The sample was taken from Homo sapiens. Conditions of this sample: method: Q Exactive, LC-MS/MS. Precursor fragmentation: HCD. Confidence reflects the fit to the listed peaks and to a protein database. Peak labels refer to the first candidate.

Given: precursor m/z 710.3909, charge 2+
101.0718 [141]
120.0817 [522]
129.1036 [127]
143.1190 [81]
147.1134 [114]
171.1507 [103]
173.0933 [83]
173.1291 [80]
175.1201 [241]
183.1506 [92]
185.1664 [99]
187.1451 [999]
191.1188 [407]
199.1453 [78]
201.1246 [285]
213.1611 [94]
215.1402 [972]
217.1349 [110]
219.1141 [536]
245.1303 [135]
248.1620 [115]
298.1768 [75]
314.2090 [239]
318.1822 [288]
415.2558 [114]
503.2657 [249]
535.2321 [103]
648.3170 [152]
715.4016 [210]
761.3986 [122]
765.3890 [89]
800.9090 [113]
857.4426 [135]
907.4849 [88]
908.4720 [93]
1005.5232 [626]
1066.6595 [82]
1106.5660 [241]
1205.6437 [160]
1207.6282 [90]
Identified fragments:
y1 +R 175.1201
y4 +NMD 535.2321
y5 +L 648.3170
y6 +L 761.3986
y7 +F 908.4720
y8 +P 1005.5232
y8++ 503.2657
y9 +T 1106.5660
y10 +V 1205.6437
b2 +TL 215.1402
b3 +V 314.2090
b4 +T 415.2558
a2 187.1451
int VT-CO 173.1291
int LV-CO 185.1664
int VT 201.1246
int LV 213.1611
int PF-CO 217.1349
int PF 245.1303
int VTP 298.1768
Imm-F 120.0817
Proposed sequence: TLVTPFLLNMDR (confidence 99%)
PTMs: none
Theoretical neutral mass: 1418.7592 Da
Neutral mass: 1418.767 Da
Residues the ladder does not order: T1-L2, N9-D11